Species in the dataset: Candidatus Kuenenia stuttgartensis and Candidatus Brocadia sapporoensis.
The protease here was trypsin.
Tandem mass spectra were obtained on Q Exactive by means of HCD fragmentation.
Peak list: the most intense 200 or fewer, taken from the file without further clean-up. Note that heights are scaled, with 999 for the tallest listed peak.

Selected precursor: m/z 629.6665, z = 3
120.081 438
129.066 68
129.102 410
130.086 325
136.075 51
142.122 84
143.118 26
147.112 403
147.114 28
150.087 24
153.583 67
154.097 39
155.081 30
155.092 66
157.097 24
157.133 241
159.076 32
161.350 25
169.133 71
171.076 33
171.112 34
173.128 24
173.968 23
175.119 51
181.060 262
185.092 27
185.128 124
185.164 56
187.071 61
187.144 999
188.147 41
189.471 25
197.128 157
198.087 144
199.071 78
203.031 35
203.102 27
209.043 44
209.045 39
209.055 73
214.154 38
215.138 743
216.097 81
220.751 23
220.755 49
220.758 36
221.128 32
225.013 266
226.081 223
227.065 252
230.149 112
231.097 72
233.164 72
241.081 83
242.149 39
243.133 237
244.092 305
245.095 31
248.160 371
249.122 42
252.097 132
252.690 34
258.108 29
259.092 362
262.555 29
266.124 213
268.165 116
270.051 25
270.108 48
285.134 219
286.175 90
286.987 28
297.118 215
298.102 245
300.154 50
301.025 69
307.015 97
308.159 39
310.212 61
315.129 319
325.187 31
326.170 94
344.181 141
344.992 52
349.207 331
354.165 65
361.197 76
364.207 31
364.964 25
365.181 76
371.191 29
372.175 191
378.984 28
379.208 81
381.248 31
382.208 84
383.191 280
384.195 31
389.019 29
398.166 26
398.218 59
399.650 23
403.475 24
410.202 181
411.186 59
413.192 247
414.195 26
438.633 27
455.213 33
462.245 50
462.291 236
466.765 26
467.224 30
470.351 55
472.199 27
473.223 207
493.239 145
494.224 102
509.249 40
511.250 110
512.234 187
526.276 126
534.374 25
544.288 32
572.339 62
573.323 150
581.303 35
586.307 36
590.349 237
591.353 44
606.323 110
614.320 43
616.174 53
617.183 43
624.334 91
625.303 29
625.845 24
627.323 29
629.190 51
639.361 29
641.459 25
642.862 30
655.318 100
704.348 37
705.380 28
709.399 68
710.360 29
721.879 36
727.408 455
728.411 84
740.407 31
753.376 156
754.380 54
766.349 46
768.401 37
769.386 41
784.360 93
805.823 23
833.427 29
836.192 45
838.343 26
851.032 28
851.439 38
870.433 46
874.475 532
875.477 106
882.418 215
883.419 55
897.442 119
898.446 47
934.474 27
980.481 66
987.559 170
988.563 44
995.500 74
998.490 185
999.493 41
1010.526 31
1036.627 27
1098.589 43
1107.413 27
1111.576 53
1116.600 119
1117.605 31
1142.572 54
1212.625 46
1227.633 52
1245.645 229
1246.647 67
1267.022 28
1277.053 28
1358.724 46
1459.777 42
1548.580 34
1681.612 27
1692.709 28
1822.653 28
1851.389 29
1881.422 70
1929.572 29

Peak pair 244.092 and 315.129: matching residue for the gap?
Gap 71.037: alanine (A), residue mass 71.037.

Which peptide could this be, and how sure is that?
QDAITLEEIFHQITTK (prob. 99%)

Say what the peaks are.
ion	m/z
imm. F	120.081
y1-H2O+	129.102
y1-NH3+	130.086
y1+	147.112
internal AI-CO	157.133
internal DA-CO	159.076
internal TT-H2O	185.092
internal AI	185.128
internal DA	187.071
internal IT-CO	187.144
internal IT-CO isotope	188.147
internal IT-H2O	197.128
internal TT	203.102
internal QI-CO	214.154
internal IT	215.138
a2+	216.097
b2-H2O+	226.081
b2-NH3+	227.065
y2-H2O+	230.149
internal EE-CO	231.097
internal EE-H2O	241.081
internal QI	242.149
internal LE	243.133
b2+	244.092
b2+ isotope	245.095
y2+	248.160
internal EE	259.092
internal HQ	266.124
internal AIT-H2O	268.165
internal FH	285.134
internal AIT	286.175
b3-H2O+	297.118
b3-NH3+	298.102
internal DAI	300.154
b3+	315.129
internal TLE-H2O	326.170
internal TLE	344.181
y3+	349.207
internal LEE-H2O	354.165
y6++	364.207
internal LEE	372.175
internal HQI	379.208
internal IFH	398.218
b4-H2O+	410.202
b4-NH3+	411.186
internal FHQ	413.192
internal FHQ isotope	414.195
y4+	462.291
internal TLEE	473.223
b5-H2O+	511.250
b5-NH3+	512.234
internal IFHQ	526.276
y5-H2O+	572.339
y5-NH3+	573.323
y5+	590.349
y5+ isotope	591.353
y10-H2O++	614.320
b6-H2O+	624.334
b12-H2O++	704.348
y6-H2O+	709.399
y12-NH3++	721.879
y6+	727.408
y6+ isotope	728.411
b7-H2O+	753.376
b7-H2O+ isotope	754.380
y7+	874.475
y7+ isotope	875.477
b8-H2O+	882.418
b8-H2O+ isotope	883.419
y8+	987.559
y8+ isotope	988.563
b9-H2O+	995.500
y9-H2O+	1098.589
y9+	1116.600
y9+ isotope	1117.605
b10-H2O+	1142.572
y10-H2O+	1227.633
y10+	1245.645
y10+ isotope	1246.647
y11+	1358.724
y12+	1459.777

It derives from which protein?
Putative ABC-type transport system (ATPase component) (KsCSTR_20420, Q1Q2T1, Kuenenia stuttgartiensis), residues 293 to 308.